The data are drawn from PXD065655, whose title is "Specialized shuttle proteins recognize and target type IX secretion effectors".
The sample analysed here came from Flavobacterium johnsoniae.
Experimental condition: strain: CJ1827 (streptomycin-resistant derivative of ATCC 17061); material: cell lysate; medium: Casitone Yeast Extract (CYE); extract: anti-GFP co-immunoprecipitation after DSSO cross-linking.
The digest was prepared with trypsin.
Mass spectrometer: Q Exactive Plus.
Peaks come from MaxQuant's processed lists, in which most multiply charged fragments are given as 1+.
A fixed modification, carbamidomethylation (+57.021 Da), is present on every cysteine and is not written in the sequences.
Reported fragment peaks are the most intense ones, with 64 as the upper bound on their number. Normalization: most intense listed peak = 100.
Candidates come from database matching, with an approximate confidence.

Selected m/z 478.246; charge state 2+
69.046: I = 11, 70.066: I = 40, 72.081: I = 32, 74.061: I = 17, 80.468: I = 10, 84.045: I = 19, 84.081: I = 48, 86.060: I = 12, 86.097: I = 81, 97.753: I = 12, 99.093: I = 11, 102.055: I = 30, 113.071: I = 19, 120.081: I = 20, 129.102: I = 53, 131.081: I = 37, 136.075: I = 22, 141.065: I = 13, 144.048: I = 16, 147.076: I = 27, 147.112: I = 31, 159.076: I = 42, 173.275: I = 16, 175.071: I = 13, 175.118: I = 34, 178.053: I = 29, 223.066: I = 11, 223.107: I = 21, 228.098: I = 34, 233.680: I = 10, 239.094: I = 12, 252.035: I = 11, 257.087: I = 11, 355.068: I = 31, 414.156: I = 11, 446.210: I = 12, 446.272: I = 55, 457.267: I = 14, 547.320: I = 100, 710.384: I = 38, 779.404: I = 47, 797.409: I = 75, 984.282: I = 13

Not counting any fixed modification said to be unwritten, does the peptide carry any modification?
No, none.

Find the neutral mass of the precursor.
Mass (neutral) 954.477 Da, computed as (m/z − 1.00728) × 2.

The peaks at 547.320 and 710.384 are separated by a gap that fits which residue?
The peaks are 163.064 apart, matching tyrosine (Y) with residue mass 163.063.

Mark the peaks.
175.118 [y_1] | 446.272 [y_4] | 547.320 [y_5] | 710.384 [y_6] | 797.409 [y_7] | 159.076 [b_2] | 779.404 [y_7-H2O] | 141.065 [b_2-H2O] | 228.098 [b_3-H2O] | 131.081 [a_2] | 74.061 [Imm-T] | 86.097 [Imm-L/I] | 136.075 [Imm-Y]

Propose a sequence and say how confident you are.
GTSYTGTIR, 99%

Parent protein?
Zoocin A peptidase family M23 (Fjoh_0119, A5FNQ4), residues 438 to 446.

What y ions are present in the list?
y1, y4, y5, y6 and y7.

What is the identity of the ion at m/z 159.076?
m/z 159.076 is labelled b_2, which refers to the first 2 residues (GT), charge 1+.

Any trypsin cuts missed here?
There are none.